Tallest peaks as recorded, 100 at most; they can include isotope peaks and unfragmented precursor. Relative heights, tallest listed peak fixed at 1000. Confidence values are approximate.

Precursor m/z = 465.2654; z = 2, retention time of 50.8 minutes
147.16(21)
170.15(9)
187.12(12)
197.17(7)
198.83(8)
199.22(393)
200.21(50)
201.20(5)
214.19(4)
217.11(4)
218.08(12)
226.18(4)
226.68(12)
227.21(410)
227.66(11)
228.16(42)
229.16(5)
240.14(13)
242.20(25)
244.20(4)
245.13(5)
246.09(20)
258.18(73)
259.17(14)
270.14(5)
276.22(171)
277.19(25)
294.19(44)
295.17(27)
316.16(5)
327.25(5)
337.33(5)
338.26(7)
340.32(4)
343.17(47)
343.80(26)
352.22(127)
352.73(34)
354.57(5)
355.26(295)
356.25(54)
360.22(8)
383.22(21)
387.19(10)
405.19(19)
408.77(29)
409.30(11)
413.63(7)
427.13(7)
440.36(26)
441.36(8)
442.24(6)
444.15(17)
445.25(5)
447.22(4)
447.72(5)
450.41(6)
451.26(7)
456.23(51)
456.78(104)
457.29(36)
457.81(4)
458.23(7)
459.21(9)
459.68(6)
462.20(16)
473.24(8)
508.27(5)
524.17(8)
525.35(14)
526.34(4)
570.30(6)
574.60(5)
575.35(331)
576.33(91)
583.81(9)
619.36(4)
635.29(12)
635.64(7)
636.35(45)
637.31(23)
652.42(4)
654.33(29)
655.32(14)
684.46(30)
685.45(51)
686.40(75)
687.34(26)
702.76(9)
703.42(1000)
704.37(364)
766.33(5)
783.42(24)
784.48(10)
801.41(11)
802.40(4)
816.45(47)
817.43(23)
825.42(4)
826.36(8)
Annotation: 147.16: y(1); 276.22: y(2); 575.35: y(5); 703.42: y(6); 352.22: y(6)^2; 816.45: y(7); 408.77: y(7)^2; 227.21: b(2); 355.26: b(3); 654.33: b(6); 783.42: b(7); 258.18: y(2)-18; 685.45: y(6)-18; 686.40: y(6)-17; 636.35: b(6)-18; 199.22: a(2); 440.36: a(4); 356.25: b(3) iso1; 576.33: y(5) iso1; 655.32: b(6) iso1; 687.34: y(6)-17 iso1; 704.37: y(6) iso1; 784.48: b(7) iso1; 817.43: y(7) iso1
Top candidate: LLQLGEEK [99%]
Backbone bonds with an ion: 5 of 7
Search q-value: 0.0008
Observed mass: 928.516 Da

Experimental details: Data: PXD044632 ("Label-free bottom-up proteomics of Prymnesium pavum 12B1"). Biological source: Prymnesium parvum. Conditions of this sample: strain: 12B1; material: lyophilized cell pellet; extract: tryptic peptides (urea/SDS lysate). Digestion was done with trypsin. These are CID spectra acquired on Orbitrap Fusion. Fragment tolerance: 0.5 m/z.